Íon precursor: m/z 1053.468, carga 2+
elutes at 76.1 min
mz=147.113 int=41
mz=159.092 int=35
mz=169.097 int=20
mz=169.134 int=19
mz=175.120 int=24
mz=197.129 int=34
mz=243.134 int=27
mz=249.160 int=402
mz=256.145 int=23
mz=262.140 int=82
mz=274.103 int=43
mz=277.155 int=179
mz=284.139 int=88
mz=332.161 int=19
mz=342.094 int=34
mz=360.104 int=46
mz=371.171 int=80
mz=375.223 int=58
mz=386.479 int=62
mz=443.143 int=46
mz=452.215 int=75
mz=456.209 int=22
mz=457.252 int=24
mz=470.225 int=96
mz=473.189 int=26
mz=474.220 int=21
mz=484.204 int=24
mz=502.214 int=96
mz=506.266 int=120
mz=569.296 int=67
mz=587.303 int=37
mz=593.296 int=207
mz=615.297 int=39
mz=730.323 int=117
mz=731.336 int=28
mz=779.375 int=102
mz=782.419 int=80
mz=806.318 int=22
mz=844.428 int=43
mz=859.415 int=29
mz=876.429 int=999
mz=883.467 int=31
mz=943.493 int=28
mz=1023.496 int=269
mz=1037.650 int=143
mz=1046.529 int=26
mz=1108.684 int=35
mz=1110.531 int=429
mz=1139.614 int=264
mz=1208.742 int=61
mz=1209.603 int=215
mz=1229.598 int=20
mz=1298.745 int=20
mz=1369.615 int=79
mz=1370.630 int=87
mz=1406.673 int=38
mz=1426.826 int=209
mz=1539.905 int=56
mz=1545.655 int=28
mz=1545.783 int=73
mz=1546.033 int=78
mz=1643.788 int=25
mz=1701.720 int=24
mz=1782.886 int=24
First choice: YLEDDTC[Carbamidomethyl]VSFPWSMIDK - 0.99
PTMs: carbamidomethylation on C7; Calculated mass: 2104.9122 Da; Intensity explained: 63%; Bond coverage: 11 of 16; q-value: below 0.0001
Peaks accounted for: 147.11 = y1 | 262.14 = y2 | 375.22 = y3 | 506.27 = y4 | 593.30 = y5 | 779.38 = y6 | 876.43 = y7 | 1023.50 = y8 | 1110.53 = y9 | 1209.60 = y10 | 277.16 = b2 | 249.16 = a2 | 243.13 = internal LE | 256.15 = internal PW-CO | 284.14 = internal PW | 332.16 = internal SFP | 342.09 = internal EDD-H2O | 360.10 = internal EDD | 371.17 = internal PWS | 473.19 = internal LEDD | 502.21 = internal PWSM | 615.30 = internal PWSMI | 730.32 = internal PWSMID | 159.09 = imm(W)

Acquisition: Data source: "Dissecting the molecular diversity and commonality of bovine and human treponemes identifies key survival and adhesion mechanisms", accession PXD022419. Conditions of this sample: organism: Treponema phagedenis; material: cell pellet. Digestion was done with trypsin. Data were collected on Q Exactive.